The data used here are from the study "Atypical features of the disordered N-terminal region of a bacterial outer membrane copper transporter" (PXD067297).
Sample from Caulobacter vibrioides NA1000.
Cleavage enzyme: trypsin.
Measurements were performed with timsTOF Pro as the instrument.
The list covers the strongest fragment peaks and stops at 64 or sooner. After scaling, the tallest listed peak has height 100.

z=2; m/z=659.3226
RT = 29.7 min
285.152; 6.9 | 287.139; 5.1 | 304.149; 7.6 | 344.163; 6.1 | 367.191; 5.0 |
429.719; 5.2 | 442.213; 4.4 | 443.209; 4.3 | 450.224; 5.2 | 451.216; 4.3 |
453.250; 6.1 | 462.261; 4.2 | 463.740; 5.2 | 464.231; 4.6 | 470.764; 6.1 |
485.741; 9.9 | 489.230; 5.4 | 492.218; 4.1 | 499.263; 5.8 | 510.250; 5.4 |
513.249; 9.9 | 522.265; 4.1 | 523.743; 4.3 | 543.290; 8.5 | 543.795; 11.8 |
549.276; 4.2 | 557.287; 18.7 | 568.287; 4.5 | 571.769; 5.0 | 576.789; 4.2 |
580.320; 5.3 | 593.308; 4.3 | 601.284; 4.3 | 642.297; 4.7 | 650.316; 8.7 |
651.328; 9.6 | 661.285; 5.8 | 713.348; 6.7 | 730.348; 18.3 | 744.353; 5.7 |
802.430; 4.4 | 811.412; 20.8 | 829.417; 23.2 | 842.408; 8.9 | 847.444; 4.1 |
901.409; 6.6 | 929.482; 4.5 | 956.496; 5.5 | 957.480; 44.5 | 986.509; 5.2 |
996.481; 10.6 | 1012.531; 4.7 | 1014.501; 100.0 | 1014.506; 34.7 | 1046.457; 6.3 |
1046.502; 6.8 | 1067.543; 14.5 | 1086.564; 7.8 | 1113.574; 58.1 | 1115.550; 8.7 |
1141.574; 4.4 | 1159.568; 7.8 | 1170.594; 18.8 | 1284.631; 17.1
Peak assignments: y3 304.15; y5 489.23; y10 1046.50; y10^2+ 523.74; y11 1159.57; b7 730.35; b8 829.42; b9 957.48; b10 1014.50; b11 1113.57; b11^2+ 557.29; b12 1170.59; y11-H2O 1141.57; y11-NH3^2+ 571.77; b8-H2O 811.41; b10-H2O 996.48; b12-H2O^2+ 576.79; a9 929.48; a10 986.51; p-H2O^2+ 650.32
Best match: SALSFHSVQGVGE (prob. 99%)
Mods: none
Formula: C57H88N16O20
Monoisotopic mass: 1316.6361 Da
Mass error: -4.1 ppm
Backbone bonds with an ion: 8 of 12
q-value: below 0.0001
Protein match: Chaperone protein dnaK (CCNA_01543, A0A0H3C6X4)
Location: 52-64
Observed mass: 1316.631 Da
Peptide ends: one end was not made by the enzyme
Order taken from the database: S1-A2, S4-S7